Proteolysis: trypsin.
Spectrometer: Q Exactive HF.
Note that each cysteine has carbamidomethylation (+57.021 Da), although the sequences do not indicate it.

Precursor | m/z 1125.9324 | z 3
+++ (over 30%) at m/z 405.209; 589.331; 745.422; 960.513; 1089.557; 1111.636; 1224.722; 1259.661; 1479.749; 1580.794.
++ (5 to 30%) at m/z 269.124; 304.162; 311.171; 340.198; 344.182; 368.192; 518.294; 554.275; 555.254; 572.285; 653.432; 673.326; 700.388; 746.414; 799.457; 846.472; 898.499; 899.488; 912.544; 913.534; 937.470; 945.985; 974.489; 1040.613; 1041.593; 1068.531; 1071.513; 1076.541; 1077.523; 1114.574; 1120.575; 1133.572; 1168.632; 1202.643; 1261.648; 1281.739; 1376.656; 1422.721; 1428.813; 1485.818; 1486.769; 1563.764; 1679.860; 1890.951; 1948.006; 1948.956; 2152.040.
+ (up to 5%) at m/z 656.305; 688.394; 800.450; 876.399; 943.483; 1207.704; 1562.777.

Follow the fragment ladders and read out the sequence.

The precursor is at m/z 1125.9324, its charge is 3+, and its neutral mass is 3374.775 Da.

y series, reading in from the C-terminus, initial value water plus a proton (19.018):
y2 304.162: +285.144 = perhaps E + R, or V + W (order unknown)
y3 405.209: +101.047 = T
y4 518.294: +113.085 = L/I
y5 589.331: +71.037 = A
y6 688.394: +99.063 = V
y7 745.422: +57.028 = G
y8 846.472: +101.050 = T
y9 960.513: +114.041 = N
y10 1089.557: +129.044 = E
y11 1202.643: +113.086 = L/I
y12 1259.661: +57.018 = G
y13 1422.721: +163.060 = Y
y14 1479.749: +57.028 = G
y15 1580.794: +101.045 = T
y16 1679.860: +99.066 = V
y18 1890.951: +211.091 = perhaps N + P (order unknown)
Last y -> MH+ (whole peptide): 1484.83 = a gap (residues unknown)

b ladder as read from the N-terminus, with a proton (1.007) as the base:
b 572.285: +571.278 = a gap (residues unknown)
b 700.388: +128.103 = K
b 799.457: +99.069 = V
b 912.544: +113.087 = L/I
b 1040.613: +128.069 = Q
b 1111.636: +71.023 = A
b 1224.722: +113.086 = L/I
b 1281.739: +57.017 = G
b 1428.813: +147.074 = F
b 1485.818: +57.005 = G

The steps fix [571.278]KVLQALGFG[211.091]VTGYGLENTGVALT[285.144], where a mass stands for residues that they leave open. L stands for leucine or isoleucine, which have the same mass.

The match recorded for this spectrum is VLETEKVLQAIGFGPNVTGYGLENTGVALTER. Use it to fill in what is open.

Gap 571.278 -> VLETE (571.285)
Gap 211.091 -> PN (211.096)
Gap 285.144 -> ER (285.144)
The whole peptide comes to 3374.772 Da, against 3374.775 measured.

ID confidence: 99%
Matched peaks: y15 at 1580.794; y12 at 1259.661; y14 at 1479.749; y10 at 1089.557; b11 at 1224.722; y5 at 589.331; y9 at 960.513; y7 at 745.422; y3 at 405.209; b10 at 1111.636; b5 at 572.285; b13 at 1428.813; y13 at 1422.721; b8 at 912.544; y11 at 1202.643; b7 at 799.457; y4 at 518.294; y8 at 846.472; b9 at 1040.613; y21 2+ at 1076.541; y19 at 1948.006; y18 2+ at 945.985; y19 2+ at 974.489; internal LET at 344.182; y15-NH3 at 1563.764; b14 at 1485.818; b12 at 1281.739; internal GPNV at 368.192; internal GPN at 269.124; y16 at 1679.860; y18 at 1890.951; b6 at 700.388; b5-H2O at 554.275; b17 2+ at 898.499; y18-NH3 2+ at 937.470; y21 at 2152.040; internal PNV at 311.171; y2 at 304.162; y6 at 688.394; y15-H2O at 1562.777; b11-NH3 at 1207.704; y9-NH3 at 943.483